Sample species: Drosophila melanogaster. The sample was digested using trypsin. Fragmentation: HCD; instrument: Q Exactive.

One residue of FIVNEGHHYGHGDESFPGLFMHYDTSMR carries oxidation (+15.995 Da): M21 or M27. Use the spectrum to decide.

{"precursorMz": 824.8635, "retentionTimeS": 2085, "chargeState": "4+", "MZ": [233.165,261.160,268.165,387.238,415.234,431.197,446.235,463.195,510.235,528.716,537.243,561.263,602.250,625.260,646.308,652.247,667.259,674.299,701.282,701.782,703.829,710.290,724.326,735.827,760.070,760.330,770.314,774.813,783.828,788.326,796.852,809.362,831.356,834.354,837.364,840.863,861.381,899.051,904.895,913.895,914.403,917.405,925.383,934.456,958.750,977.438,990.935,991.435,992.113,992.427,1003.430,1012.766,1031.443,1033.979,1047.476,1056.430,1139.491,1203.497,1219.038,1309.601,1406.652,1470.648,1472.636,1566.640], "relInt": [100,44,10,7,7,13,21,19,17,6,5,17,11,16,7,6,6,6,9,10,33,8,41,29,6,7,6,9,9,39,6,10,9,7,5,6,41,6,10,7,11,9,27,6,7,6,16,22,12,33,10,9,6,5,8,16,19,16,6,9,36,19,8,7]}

It is on M27, making the peptide FIVNEGHHYGHGDESFPGLFMHYDTSM(ox)R. Supporting ion data: y7²⁺ at 463.195, y7 at 925.383 and b26³⁺ at 992.427. Fit: M27, not M21.

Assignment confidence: confident, 99%
Interpreted peaks:
- y4, 510.235
- y5, 625.260
- y6, 788.326
- y7, 925.383
- y7²⁺, 463.195
- y8, 1056.430
- y8²⁺, 528.716
- y9, 1203.497
- y9²⁺, 602.250
- y12, 1470.648
- y12²⁺, 735.827
- y13²⁺, 809.362
- y15²⁺, 917.405
- y17²⁺, 1003.430
- y26³⁺, 1012.766
- b2, 261.160
- b8, 934.456
- b11²⁺, 646.308
- b14²⁺, 796.852
- b16²⁺, 913.895
- b18²⁺, 990.935
- b19²⁺, 1047.476
- b26³⁺, 992.427
- y4-CH4SO, 446.235
- y5-CH4SO, 561.263
- y6-CH4SO, 724.326
- y6-H2O, 770.314
- y7-CH4SO, 861.381
- y7-CH4SO²⁺, 431.197
- y9-CH4SO, 1139.491
- y11-CH4SO, 1309.601
- y12-CH4SO, 1406.652
- y12-CH4SO²⁺, 703.829
- b15-H2O²⁺, 831.356
- b16-H2O²⁺, 904.895
- a2, 233.165
- int(PGL), 268.165
- int(FPGL), 415.234
- b16²⁺ isotope, 914.403
- b18²⁺ isotope, 991.435